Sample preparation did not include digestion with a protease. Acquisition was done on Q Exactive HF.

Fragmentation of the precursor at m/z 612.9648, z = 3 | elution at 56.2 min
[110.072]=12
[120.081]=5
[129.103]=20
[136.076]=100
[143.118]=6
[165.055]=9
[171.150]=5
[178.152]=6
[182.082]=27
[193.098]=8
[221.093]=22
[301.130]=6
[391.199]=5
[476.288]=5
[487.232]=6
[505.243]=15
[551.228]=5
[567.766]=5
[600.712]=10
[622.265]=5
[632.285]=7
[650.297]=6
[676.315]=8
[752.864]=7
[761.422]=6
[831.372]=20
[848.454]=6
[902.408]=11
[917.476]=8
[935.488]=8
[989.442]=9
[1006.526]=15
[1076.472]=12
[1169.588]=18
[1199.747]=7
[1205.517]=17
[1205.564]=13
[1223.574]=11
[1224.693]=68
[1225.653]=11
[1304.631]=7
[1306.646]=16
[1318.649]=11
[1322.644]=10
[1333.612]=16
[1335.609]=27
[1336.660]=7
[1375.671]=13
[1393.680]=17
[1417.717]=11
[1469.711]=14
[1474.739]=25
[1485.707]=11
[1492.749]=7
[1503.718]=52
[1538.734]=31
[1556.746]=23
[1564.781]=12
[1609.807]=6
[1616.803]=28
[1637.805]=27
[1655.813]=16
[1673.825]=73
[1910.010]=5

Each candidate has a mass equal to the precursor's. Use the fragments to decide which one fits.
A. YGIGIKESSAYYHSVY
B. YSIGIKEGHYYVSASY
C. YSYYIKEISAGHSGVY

Pick A, YGIGIKESSAYYHSVY. b and y ions matched: 21 for A, 5 for B and 4 for C.

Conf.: 99%
Assignments: {"110.072": "immonium H", "136.076": "immonium Y", "182.082": "y1", "193.098": "a2", "221.093": "b2", "301.130": "YH internal", "391.199": "b4", "487.232": "y4-H2O", "505.243": "y4", "551.228": "YYHS internal", "650.297": "y5-H2O", "761.422": "b7", "831.372": "y6", "848.454": "b8", "902.408": "y7", "917.476": "b9-H2O", "935.488": "b9", "989.442": "y8", "1006.526": "b10", "1076.472": "y9", "1169.588": "b11", "1205.517": "y10", "1333.612": "y11", "1469.711": "b13", "1485.707": "y13-H2O", "1503.718": "y13", "1538.734": "b14-H2O", "1556.746": "b14", "1616.803": "y14", "1637.805": "b15-H2O", "1655.813": "b15", "1673.825": "y15"}